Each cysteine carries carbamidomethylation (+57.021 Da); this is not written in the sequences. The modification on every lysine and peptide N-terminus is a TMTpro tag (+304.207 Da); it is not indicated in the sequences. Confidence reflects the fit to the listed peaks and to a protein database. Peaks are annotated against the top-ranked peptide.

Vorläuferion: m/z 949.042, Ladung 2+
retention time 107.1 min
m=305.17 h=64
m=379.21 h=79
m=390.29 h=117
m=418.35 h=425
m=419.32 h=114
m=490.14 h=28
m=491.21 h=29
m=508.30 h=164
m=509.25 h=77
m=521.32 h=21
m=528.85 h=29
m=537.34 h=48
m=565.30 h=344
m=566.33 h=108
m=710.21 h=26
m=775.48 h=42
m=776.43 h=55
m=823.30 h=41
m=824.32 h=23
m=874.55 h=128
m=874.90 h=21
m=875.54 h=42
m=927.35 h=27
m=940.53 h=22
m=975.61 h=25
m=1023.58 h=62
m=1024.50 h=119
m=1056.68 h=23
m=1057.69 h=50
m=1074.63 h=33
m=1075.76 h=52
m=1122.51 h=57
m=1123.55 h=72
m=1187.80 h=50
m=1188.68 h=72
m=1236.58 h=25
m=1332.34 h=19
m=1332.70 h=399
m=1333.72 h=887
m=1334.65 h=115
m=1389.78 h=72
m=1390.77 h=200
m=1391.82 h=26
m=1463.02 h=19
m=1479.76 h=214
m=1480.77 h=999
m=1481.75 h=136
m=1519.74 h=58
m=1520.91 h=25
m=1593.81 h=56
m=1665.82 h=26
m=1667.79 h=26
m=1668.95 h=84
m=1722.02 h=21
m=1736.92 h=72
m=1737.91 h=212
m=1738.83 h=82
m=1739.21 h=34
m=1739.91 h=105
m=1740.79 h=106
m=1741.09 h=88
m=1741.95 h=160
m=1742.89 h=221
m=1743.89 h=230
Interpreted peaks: [(418.35, "b(1)+"), (1332.70, "y(12)+"), (565.30, "b(2)+"), (1479.76, "y(13)+"), (508.30, "y(4)+"), (874.55, "b(5)+"), (390.29, "a(1)+"), (419.32, "b(1)+ isotope"), (566.33, "b(2)+ isotope"), (379.21, "y(3)+"), (1389.78, "b(10)+"), (305.17, "y(2)-NH3+"), (1023.58, "y(9)+"), (1122.51, "y(10)+"), (1187.80, "b(8)+"), (1057.69, "b(7)-NH3+"), (537.34, "a(2)+"), (775.48, "b(4)+"), (823.30, "y(7)+"), (1074.63, "b(7)+"), (491.21, "y(4)-NH3+"), (490.14, "y(4)-H2O+"), (710.21, "y(6)+"), (975.61, "b(6)+"), (1056.68, "b(7)-H2O+"), (824.32, "y(7)+ isotope")]
Potential peptides:
#1 IFPIVTVISDEGFR 99%
PTMs: only the fixed ones
Calculated monoisotopic mass: 1896.0681 Da
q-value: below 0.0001
Protein's organism: Streptomyces formicae
Observed mass: 1896.069 Da
Order taken from the database: P3-I4, S9-D10, G12-R14

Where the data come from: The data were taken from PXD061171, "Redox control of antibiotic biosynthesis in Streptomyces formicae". The biological source of the sample is Streptomyces formicae. Recorded for this sample: material: whole-cell biomass; medium: SFM agar; time: 5 days growth. The sample was digested using trypsin. Spectra from Orbitrap Eclipse, fragmentation method CID. Fragments were measured at unit resolution, so match them within 0.5 m/z.